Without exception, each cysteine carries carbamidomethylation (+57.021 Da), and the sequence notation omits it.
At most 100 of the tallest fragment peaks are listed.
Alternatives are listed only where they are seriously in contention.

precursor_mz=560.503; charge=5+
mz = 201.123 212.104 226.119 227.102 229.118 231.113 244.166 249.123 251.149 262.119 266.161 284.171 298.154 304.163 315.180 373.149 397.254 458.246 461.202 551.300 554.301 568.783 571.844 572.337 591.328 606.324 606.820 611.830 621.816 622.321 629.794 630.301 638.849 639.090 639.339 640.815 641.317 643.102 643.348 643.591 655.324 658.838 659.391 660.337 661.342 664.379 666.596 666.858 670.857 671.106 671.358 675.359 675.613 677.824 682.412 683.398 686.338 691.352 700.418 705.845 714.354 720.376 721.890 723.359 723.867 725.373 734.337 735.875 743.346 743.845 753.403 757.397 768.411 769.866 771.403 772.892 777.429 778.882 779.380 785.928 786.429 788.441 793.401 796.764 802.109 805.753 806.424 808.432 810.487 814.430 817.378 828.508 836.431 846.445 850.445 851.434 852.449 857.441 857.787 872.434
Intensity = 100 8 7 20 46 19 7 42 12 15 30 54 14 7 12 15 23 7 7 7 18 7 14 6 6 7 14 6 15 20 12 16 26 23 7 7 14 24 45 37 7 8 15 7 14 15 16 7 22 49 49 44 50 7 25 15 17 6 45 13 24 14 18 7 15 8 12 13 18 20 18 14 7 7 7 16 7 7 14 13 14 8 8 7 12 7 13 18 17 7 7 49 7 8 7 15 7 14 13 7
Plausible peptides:
1) VEFNIRKPNEGADGQWKKGFVLHK at M+1: 85%
PTMs: none
Monoisotopic mass: 2796.4824 Da
Share of listed intensity explained: 26%
Backbone bonds with an ion: 10 of 23
Source protein: SERPINE1 mRNA-binding protein 1 (SERBP1, Q8NC51)
Residues: 304-327
Neutral mass: 2797.479 Da (M+1 peak)
Residues the ladder does not order: V1-E2, F3-N9, G11-A12, G14-Q15, W16-K17, G19-V21, H23-K24
Peak assignments: 201.123 [a2], 229.118 [b2], 266.161 [y2-18], 284.171 [y2], 304.163 [GFV internal], 397.254 [y3], 571.844 [y9(2+)], 664.379 [y11(2+)], 700.418 [y6], 721.890 [y12(2+)], 735.875 [b13(2+)], 785.928 [y14(2+)], 786.429 [y14(2+) M+1], 828.508 [y7], 850.445 [y15(2+)]

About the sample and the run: The sample material stems from Homo sapiens. Experimental condition: clinical group: rheumatoid arthritis; material: CD14+ monocytes; method: LC-MS/MS Q Exactive. The peptides result from digestion with trypsin. Fragmented using HCD.